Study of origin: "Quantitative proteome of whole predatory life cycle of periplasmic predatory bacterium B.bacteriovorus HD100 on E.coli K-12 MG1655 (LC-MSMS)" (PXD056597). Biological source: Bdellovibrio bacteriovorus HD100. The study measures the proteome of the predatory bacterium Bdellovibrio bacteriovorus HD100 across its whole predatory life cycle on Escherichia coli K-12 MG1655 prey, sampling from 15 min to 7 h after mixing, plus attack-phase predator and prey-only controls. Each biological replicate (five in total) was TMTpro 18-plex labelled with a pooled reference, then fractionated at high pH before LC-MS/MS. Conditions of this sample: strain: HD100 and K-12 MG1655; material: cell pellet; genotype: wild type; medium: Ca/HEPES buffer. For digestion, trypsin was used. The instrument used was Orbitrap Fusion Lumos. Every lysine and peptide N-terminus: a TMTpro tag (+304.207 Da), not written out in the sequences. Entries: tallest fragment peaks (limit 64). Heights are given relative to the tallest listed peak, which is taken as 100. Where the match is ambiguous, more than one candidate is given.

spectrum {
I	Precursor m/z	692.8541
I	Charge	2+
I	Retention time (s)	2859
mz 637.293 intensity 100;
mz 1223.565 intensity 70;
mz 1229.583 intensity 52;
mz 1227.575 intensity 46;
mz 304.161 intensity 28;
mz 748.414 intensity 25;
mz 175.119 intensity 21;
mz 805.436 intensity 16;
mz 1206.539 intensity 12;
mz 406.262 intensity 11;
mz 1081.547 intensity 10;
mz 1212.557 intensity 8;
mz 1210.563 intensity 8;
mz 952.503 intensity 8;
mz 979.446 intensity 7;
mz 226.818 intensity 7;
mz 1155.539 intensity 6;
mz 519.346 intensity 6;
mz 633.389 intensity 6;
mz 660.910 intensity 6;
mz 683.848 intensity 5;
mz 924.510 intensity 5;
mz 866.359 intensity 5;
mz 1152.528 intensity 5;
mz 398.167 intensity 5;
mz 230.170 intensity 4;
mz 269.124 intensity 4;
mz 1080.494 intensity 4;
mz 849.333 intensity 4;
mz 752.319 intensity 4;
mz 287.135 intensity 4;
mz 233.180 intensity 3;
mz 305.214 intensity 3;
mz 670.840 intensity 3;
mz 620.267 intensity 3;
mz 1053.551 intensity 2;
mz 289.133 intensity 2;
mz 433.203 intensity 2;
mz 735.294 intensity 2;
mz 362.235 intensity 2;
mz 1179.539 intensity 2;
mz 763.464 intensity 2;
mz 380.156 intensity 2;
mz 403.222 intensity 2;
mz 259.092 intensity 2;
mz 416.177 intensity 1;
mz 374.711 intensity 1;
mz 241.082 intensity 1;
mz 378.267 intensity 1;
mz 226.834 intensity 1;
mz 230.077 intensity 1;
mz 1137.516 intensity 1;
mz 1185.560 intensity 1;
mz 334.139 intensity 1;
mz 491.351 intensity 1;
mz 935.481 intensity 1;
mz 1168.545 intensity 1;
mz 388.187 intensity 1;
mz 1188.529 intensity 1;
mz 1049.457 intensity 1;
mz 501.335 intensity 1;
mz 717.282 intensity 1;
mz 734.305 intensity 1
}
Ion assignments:
  175.12 y1+
  230.08 internal ND
  241.08 internal EE-H2O
  259.09 internal EE
  287.14 y2-NH3+
  304.16 y2+
  305.21 tag ion
  334.14 internal GFE
  378.27 a1+
  406.26 b1+
  416.18 y3-NH3+
  433.20 y3+
  491.35 a2+
  501.34 b2-H2O+
  519.35 b2+
  620.27 y5-NH3+
  633.39 b3+
  637.29 y5+
  683.85 parent-H2O++
  734.31 y6-H2O+
  735.29 y6-NH3+
  748.41 b4+
  752.32 y6+
  805.44 b5+
  849.33 y7-NH3+
  866.36 y7+
  924.51 a6+
  935.48 b6-NH3+
  952.50 b6+
  979.45 y8+
  1053.55 a7+
  1081.55 b7+
Peptide call: TINDGFEER
Chance of being right: 0.99
Not ruled out: none
Elemental formula: C53[13C]7H94N14[15N]2O21; Theoretical neutral mass: 1383.6955 Da; Mass error: -1.3 ppm; Intensity explained: 52%; Bonds covered: 8 of 8; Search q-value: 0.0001; Source protein: Penicillin-binding protein 1A (mrcA, Q6MRC8); Location: 694-702; Species: Bdellovibrio bacteriovorus; Neutral mass: 1383.694 Da